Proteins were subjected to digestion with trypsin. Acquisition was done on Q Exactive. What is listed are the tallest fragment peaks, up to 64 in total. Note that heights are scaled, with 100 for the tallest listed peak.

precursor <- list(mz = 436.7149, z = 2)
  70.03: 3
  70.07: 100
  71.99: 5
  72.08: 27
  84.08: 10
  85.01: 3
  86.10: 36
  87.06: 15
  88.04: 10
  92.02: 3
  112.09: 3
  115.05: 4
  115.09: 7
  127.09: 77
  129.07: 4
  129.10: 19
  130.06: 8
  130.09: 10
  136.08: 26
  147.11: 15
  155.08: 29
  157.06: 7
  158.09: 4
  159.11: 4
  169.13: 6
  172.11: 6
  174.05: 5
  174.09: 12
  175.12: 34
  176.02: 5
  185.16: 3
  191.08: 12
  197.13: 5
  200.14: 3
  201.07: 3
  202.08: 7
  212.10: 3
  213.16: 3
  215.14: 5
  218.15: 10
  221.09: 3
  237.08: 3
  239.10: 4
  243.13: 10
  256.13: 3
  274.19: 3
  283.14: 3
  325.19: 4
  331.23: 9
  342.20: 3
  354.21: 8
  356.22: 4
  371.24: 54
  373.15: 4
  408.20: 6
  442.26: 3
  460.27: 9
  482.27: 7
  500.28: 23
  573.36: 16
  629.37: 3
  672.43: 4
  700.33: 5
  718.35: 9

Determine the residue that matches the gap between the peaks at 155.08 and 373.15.
The distance between the peaks is 218.07, which fits the residue mass of tryptophan (W) with dioxidation, 218.07.

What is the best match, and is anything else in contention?
GPW[+31.9898]EPVR
Conf.: strong

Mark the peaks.
imm. P (70.07); a2 (127.09); y3 (371.24); y1 (175.12); b2 (155.08); imm. V (72.08); y4 (500.28); y5 (718.35); y3-NH3 (354.21); y4-H2O (482.27); y6++ (408.20); internal-PV-CO (169.13); internal-PV (197.13); y5-H2O (700.33); y1-NH3 (158.09); b3 (373.15); y2 (274.19); imm. R-NH3 (112.09)